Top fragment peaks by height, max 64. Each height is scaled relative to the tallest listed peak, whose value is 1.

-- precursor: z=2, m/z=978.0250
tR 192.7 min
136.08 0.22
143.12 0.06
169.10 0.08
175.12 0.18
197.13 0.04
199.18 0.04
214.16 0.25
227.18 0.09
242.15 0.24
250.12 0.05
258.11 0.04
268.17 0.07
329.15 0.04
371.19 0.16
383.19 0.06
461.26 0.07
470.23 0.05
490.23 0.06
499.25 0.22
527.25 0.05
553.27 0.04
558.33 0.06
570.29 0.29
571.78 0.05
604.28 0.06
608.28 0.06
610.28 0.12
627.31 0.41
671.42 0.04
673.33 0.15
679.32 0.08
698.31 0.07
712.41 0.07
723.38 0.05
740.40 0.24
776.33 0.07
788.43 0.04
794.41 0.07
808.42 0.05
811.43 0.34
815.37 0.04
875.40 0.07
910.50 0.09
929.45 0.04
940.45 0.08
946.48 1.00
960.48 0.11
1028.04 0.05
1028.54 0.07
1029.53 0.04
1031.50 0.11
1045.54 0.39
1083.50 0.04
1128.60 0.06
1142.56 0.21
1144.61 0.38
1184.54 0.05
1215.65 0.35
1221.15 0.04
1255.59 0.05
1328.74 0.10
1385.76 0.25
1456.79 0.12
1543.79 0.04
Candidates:
* (cam)-ALEQAGLAVVPGLAFGNDR, favoured, 65%
* another sequence or form, outside chance, 35%
Observed mass: 1954.035 Da
Annotation: y9 (946.48), b6 (627.31), y10 (1045.54), y11 (1144.61), y12 (1215.65), b8 (811.43), b5 (570.29), a2 (214.16), y14 (1385.76), b7 (740.40), b2 (242.15), b4 (499.25), y1 (175.12), b3 (371.19), b6-NH3 (610.28), y15 (1456.79), y13 (1328.74), b9 (910.50), y6 (679.32), b8-NH3 (794.41), int(PGL) (268.17), y5 (608.28), b7-NH3 (723.38), b5-NH3 (553.27), int(EQA) (329.15), int(EQ) (258.11), int(VP) (197.13), y9-NH3 (929.45)

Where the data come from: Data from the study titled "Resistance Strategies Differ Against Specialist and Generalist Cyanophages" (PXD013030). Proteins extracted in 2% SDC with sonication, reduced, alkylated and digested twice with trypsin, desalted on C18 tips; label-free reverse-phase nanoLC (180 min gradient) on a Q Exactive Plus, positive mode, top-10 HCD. Sample conditions: organism: Synechococcus; treatment: cyanophage infection. Enzyme used for proteolysis: trypsin. Precursor fragmentation: HCD.